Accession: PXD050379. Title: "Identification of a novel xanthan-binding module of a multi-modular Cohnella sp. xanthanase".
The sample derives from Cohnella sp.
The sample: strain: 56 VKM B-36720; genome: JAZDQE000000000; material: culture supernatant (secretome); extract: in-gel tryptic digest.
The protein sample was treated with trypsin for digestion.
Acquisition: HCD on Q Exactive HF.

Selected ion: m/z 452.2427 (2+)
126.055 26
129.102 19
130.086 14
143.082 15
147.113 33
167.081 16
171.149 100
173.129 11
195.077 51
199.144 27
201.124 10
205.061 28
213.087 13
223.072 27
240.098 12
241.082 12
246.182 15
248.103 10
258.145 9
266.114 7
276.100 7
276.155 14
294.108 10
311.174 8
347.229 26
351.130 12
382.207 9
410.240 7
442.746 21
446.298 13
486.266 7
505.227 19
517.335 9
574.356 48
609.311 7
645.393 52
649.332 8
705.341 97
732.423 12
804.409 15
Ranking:
- VVSINDEK	firm
Modifications: none; Molecular formula: C38H66N10O15; Calculated monoisotopic mass: 902.4709 Da; Error: -0.1 ppm; Share of listed intensity explained: 40%; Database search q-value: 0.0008; Source protein: 30S ribosomal protein S1 (rpsA, A0ABT6THN4); Location: 93-100; Measured neutral mass: 902.471 Da; Order not fixed by the main ion series: S3-I4, N5-D6
Fragment assignments: [(129.102, "y1-H2O"), (130.086, "y1-NH3"), (147.113, "y1"), (171.149, "a2"), (199.144, "b2"), (258.145, "y2-H2O"), (276.155, "y2"), (505.227, "y4"), (705.341, "y6"), (804.409, "y7")]